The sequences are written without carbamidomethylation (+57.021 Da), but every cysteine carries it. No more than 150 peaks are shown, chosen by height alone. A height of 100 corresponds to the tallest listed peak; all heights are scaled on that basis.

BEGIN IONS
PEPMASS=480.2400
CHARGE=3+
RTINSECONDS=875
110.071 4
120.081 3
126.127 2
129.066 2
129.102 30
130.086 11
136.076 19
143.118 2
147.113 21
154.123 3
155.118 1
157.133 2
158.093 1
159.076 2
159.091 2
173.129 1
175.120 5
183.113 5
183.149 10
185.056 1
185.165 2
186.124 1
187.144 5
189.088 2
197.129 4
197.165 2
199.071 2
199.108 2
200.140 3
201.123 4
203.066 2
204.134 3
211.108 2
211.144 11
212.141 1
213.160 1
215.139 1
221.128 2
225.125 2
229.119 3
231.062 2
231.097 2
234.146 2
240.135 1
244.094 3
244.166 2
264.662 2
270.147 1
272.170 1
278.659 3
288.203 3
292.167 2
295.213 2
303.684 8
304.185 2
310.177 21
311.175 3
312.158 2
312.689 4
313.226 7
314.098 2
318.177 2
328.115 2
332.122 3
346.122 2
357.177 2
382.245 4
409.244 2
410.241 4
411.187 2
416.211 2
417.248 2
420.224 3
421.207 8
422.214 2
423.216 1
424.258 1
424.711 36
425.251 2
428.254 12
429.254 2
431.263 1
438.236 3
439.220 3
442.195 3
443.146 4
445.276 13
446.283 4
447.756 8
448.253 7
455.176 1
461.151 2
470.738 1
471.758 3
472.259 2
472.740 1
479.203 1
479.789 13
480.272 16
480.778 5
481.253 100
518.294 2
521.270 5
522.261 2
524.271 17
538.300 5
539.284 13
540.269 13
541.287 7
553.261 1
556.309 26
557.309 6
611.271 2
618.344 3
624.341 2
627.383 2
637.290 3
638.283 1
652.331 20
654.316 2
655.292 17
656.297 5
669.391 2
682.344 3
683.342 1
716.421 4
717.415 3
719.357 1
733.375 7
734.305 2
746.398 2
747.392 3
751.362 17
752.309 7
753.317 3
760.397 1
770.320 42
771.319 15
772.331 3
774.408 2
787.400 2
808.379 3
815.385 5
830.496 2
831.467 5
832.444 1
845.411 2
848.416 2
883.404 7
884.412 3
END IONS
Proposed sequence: KALDQLDDTEYK
How sure: 99%
Modified residues: none | Formula: C62H99N15O24 | Calculated mass: 1437.6987 Da | Intensity explained: 41% | Backbone bonds with an ion: 10 of 11 | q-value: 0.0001 | Organism: Scophthalmus maximus | Neutral mass: 1437.698 Da
Marked peaks: 770.320 y6; 129.102 y1-H2O; 556.309 b5; 147.113 y1; 310.177 y2; 136.076 Y immonium; 655.292 y5; 771.319 y6 iso1; 539.284 b5-NH3; 540.269 y4; 428.254 b4; 130.086 y1-NH3; 421.207 y3-H2O; 883.404 y7; 752.309 y6-H2O; 313.226 b3; 557.309 b5 iso1; 183.113 b2-NH3; 656.297 y5 iso1; 538.300 b5-H2O; 201.123 int(LD-CO); 410.241 b4-H2O; 200.140 b2; 229.119 int(LD); 753.317 y6-H2O iso1; 244.094 int(DQ); 439.220 y3; 278.659 b5++; 884.412 y7 iso1; 637.290 y5-H2O; 669.391 b6; 461.151 int(DDTE); 292.167 y2-H2O; 231.062 int(DD); 211.108 y3-H2O++; 295.213 b3-H2O; 522.261 y4-H2O; 346.122 int(DTE); 429.254 b4 iso1; 203.066 int(DD-CO); 231.097 int(TE); 357.177 int(LDQ); 422.214 y3-H2O iso1; 328.115 int(DTE-H2O); 638.283 b11-NH3++; 270.147 b5-NH3++

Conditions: Taxon: Scophthalmus maximus. Conditions of this sample: material: liver lipid droplets; time: 48 hours post-injection; treatment: PBS injection (control). Digestion of the proteins employed trypsin. Instrument: Q Exactive HF; fragmentation: HCD.